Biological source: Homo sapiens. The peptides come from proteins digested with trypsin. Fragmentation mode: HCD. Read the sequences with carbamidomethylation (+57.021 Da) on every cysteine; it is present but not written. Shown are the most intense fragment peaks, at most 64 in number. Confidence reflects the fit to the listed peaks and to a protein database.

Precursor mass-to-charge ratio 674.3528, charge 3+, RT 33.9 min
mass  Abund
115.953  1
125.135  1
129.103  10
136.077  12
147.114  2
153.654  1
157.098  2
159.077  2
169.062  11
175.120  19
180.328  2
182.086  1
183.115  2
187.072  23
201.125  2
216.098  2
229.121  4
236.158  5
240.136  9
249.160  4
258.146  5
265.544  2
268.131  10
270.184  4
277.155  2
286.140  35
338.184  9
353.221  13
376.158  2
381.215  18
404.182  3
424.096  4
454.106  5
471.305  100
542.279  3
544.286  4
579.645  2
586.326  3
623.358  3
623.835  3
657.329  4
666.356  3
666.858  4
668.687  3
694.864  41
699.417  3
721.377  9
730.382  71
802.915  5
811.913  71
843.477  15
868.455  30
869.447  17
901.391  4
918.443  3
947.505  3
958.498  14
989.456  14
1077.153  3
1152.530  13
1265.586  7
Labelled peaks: y1 +R at 175.120, y4 +PAK at 471.305, y4^2 at 236.158, y6 +LD at 699.417, y8 +GS at 843.477, y9 +N[Deamidated] at 958.498, y13^2 at 666.356, y14^2 +G at 694.864, y15^2 +A at 730.382, y16^2 +Y at 811.913, y17^2 +L at 868.455, b2 +EG at 187.072, b3 +V at 286.140, y15-18^2 at 721.377, y16-18^2 at 802.915, b2-18 at 169.062, b3-18 at 268.131, b4-18 at 381.215, a2 at 159.077, a3 at 258.146, GV-28 internal at 129.103, GV internal at 157.098, SL-18 internal at 183.115, SL internal at 201.125, AGS internal at 216.098, LD internal at 229.121, LY-28 internal at 249.160, GVL internal at 270.184, LY internal at 277.155, immonium Y at 136.077, y13^2 M+1 at 666.858
Top hit: EGVLYAGSGTKN[Deamidated]GSLDPAKR - secure
Formula: C86H141N25O31
Explained intensity: 79%
Cleavages seen: 11 of 19
Source protein: DNA-binding protein SMUBP-2 (IGHMBP2, P38935)
Observed mass: 2020.037 Da
Residues the ladder does not order: E1-G2, S8-K11, G13-S14, L15-D16, P17-K19